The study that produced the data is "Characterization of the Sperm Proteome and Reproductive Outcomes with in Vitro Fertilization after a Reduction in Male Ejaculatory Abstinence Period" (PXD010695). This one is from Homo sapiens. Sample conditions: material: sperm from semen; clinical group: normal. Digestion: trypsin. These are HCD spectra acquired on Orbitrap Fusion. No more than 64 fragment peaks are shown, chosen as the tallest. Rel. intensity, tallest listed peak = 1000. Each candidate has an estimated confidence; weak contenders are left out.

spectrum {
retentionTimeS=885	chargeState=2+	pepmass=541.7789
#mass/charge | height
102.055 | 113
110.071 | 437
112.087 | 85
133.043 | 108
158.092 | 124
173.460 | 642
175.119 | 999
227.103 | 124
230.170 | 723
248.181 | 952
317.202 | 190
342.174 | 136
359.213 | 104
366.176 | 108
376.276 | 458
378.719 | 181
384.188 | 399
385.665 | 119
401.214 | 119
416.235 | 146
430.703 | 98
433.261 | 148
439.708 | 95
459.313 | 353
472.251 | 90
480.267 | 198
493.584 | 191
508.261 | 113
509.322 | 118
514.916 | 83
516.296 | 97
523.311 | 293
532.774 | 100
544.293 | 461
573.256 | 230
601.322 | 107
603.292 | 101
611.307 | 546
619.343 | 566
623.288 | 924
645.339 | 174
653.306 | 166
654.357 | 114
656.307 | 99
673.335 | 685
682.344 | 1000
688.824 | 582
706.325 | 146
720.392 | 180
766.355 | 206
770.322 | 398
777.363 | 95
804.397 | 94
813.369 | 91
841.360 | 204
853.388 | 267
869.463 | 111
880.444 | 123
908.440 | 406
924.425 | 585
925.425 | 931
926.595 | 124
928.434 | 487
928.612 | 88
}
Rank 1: [+229.1629]-SYMAPER (0.99)
Formula: C44[13C]4H76N11[15N]O14S; Calculated monoisotopic mass: 1081.5429 Da; Intensity explained: 30%; Source protein: Dual specificity mitogen-activated protein kinase kinase 2 (MAP2K2, P36507); Protein positions: 232-238
Explained peaks:
102.055: immonium E
112.087: immonium R-NH3
158.092: y1-NH3
175.119: y1
230.170: intact tag
317.202: b1
384.188: y3-NH3
401.214: y3
472.251: y4
480.267: b2
532.774: prec-H2O 2+
603.292: y5
611.307: b3
682.344: b4
766.355: y6
880.444: a6
908.440: b6